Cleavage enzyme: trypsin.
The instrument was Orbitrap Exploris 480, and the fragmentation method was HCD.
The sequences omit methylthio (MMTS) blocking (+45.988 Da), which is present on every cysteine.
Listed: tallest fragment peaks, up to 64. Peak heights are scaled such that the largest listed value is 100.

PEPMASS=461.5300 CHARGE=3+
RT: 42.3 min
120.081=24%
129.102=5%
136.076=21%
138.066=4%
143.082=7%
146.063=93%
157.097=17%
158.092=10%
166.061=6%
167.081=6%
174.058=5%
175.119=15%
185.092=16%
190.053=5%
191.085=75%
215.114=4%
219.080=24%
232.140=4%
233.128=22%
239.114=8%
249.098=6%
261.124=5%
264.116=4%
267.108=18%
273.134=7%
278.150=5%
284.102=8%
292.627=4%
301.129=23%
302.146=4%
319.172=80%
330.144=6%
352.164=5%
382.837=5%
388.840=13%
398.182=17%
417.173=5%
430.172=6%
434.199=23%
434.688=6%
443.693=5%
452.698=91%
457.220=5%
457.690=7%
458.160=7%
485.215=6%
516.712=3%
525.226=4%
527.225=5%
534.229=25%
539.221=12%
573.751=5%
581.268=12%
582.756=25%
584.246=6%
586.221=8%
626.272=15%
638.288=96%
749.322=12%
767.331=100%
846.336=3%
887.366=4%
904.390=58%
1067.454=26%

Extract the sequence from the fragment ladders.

Neutral precursor mass: 1381.568 Da, from m/z 461.5300 at charge 3+.

The y ladder begins at 19.018 (water plus a proton) and is read from the C-terminus:
y1 175.119: +156.101 = R
y2 232.140: +57.021 = G
y3 319.172: +87.032 = S
y4 434.199: +115.027 = D
y5 581.268: +147.069 = F
y6 638.288: +57.020 = G
y7 767.331: +129.043 = E
y8 904.390: +137.059 = H
y9 1067.454: +163.064 = Y
What remains between the final y ion and the whole peptide (MH+)? 315.12 = perhaps E + W (order unknown)

Partial sequence: <gap 315.12>YHEGFDSGR.

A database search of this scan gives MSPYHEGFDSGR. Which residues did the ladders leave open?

315.12 Da is MSP, whose residues add up to 315.125.
Peptide mass: 1381.572 Da (calculated).

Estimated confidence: 0.99
Peak assignments: 175.119 -> y1 | 232.140 -> y2 | 319.172 -> y3 | 434.199 -> y4 | 581.268 -> y5 | 638.288 -> y6 | 767.331 -> y7 | 904.390 -> y8 | 452.698 -> y8(2+) | 1067.454 -> y9 | 534.229 -> y9(2+) | 582.756 -> y10(2+) | 388.840 -> y10(3+) | 626.272 -> y11(2+) | 219.080 -> b2 | 158.092 -> y1-17 | 215.114 -> y2-17 | 302.146 -> y3-17 | 417.173 -> y4-17 | 749.322 -> y7-18 | 887.366 -> y8-17 | 443.693 -> y8-18(2+) | 525.226 -> y9-18(2+) | 573.751 -> y10-18(2+) | 191.085 -> a2 | 157.097 -> internal SP-28 | 167.081 -> internal SP-18 | 185.092 -> internal SP | 233.128 -> internal PY-28 | 239.114 -> internal HE-28 | 249.098 -> internal HE-18 | 261.124 -> internal PY | 267.108 -> internal HE | 273.134 -> internal YH-28 | 301.129 -> internal YH | 398.182 -> internal PYH | 430.172 -> internal YHE | 485.215 -> internal SPYH | 527.225 -> internal PYHE | 584.246 -> internal PYHEG | 120.081 -> imm(F) | 136.076 -> imm(Y)